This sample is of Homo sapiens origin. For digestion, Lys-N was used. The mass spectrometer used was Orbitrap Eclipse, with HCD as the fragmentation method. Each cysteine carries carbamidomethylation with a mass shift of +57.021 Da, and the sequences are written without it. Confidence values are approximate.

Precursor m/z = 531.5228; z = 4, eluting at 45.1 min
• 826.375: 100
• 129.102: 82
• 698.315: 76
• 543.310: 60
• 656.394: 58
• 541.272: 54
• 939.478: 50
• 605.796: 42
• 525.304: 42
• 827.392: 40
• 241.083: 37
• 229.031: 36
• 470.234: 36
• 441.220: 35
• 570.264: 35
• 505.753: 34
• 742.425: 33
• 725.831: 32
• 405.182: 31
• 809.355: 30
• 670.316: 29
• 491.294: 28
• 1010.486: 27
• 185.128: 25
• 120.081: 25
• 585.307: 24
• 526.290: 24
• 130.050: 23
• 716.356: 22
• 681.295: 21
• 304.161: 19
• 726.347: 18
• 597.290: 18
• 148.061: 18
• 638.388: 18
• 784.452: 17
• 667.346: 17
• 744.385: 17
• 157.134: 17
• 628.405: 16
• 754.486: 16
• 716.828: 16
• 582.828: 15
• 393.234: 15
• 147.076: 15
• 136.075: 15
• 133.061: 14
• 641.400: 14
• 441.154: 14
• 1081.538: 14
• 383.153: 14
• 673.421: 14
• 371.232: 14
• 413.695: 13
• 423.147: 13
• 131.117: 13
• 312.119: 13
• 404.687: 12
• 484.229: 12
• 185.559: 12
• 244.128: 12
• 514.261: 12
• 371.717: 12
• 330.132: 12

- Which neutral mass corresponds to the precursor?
  2122.062 Da, the result of (m/z minus 1.00728) times 4.

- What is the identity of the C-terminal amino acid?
  Glutamate, i.e. E.

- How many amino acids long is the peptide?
  Its length is 18 residues.

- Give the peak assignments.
  y1 +E at 148.06, y2 +R at 304.16, y3 +H at 441.22, y4 +E at 570.26, y5 +Q at 698.32, y6 +Q at 826.38, y6++ at 413.70, y7 +I at 939.48, y7++ at 470.23, y8 +A at 1010.49, y8++ at 505.75, y9 +A at 1081.54, y9++ at 541.27, y10++ +E at 605.80, y11++ +E at 670.32, b3 +KLE at 371.23, b5 +AT at 543.31, b6 +L at 656.39, b7 +Q at 784.45, y1-H2O at 130.05, y5-NH3 at 681.30, y6-NH3 at 809.36, y6-H2O++ at 404.69, y6-NH3++ at 405.18, y10-NH3++ at 597.29, y12-NH3++ at 725.83, b5-H2O at 525.30, b5-NH3 at 526.29, b6-H2O at 638.39, a6 at 628.41, int AI-CO at 157.13, int AI at 185.13, int EEA-H2O at 312.12, int EEA at 330.13

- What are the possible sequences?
  1) KLEATLQEEAAIQQEHRE | 0.99

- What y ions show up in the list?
  y1, y2, y3, y4, y5, y6, y7, y8, y9, y10 and y11.

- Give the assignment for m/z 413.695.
  At m/z 413.695 the ion is y6++, which denotes the last 6 residues (QQEHRE), charge 2+.

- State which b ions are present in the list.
  b3, b5, b6 and b7.

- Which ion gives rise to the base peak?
  m/z 826.375 corresponds to y6, i.e. the last 6 residues (QQEHRE), charge 1+.